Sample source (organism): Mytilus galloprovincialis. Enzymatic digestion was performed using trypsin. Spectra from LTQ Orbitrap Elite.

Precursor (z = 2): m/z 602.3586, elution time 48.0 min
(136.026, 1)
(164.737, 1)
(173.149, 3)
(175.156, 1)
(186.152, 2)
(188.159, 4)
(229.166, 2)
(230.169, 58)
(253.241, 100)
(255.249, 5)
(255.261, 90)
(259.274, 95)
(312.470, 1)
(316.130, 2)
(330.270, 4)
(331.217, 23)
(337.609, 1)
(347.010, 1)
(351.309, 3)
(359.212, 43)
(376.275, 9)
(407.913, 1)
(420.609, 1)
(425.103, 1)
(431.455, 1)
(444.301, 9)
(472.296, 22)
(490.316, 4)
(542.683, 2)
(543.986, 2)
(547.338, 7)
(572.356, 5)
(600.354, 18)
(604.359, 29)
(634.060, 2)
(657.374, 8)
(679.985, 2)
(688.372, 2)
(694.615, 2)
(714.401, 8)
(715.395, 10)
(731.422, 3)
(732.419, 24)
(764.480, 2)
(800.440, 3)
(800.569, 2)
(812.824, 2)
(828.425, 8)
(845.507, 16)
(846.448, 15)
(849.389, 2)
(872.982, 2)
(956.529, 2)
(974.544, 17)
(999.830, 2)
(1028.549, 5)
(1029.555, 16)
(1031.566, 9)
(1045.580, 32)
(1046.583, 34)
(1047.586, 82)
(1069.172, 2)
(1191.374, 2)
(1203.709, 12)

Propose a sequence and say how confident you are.
[TMT6plex]-EIQGGNK[TMT6plex]
Match confidence: 0.99

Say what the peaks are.
mz,ion
230.17,intact tag
359.21,b1
604.36,y4
732.42,y5
331.22,a1
472.30,b2
600.35,b3
845.51,y6
1203.71,precursor
715.40,y5-NH3
376.28,y1
444.30,a2
657.37,b4
714.40,b5
547.34,y3
572.36,a3
490.32,y2

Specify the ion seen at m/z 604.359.
It is y4 at m/z 604.359: the last 4 residues (GGNK), charge 1+.

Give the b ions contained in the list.
b1, b2, b3, b4 and b5.